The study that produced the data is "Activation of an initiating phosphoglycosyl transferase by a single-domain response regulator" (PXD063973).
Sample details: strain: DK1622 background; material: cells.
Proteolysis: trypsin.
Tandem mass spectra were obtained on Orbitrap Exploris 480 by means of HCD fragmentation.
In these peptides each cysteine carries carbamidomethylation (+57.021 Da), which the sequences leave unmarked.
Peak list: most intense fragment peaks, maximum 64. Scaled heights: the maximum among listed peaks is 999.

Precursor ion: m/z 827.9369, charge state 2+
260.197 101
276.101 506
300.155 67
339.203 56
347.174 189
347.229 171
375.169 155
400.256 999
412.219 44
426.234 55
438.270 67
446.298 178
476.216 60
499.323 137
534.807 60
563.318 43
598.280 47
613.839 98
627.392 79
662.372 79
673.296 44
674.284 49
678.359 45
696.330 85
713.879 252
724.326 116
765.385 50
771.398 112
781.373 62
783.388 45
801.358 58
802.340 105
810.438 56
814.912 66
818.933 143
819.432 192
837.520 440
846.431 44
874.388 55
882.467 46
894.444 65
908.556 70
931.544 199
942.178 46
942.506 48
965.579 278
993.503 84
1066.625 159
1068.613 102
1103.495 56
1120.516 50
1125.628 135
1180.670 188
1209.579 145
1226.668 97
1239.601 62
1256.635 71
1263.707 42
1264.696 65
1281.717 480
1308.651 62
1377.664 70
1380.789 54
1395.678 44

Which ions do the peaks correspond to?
[(260.197, "y2 +LK"), (347.229, "y3 +S"), (446.298, "y4 +V"), (662.372, "y6 +TD"), (931.544, "y9 +GLV"), (1068.613, "y10 +H"), (534.807, "y10^2"), (1125.628, "y11 +G"), (563.318, "y11^2"), (1226.668, "y12 +T"), (613.839, "y12^2"), (678.359, "y13^2 +E"), (713.879, "y14^2 +A"), (771.398, "y15^2 +D"), (300.155, "b3 +IDA"), (724.326, "b7"), (894.444, "b9 +GL"), (993.503, "b10 +V"), (1209.579, "b12 +TD"), (1308.651, "b13 +V"), (1395.678, "b14 +S"), (1377.664, "b14-H2O"), (696.330, "a7"), (818.933, "p-H2O^2"), (819.432, "p-NH3^2")]

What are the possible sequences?
  IDAETGHGLVTDVSLK - 99%

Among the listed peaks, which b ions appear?
b3, b7, b9, b10, b12, b13 and b14.

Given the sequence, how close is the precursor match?
m/z calculated: 827.9360. Resulting error: +1.1 ppm.

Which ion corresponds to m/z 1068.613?
m/z 1068.613 is assigned as y10, that is, the last 10 residues (HGLVTDVSLK), charge 1+.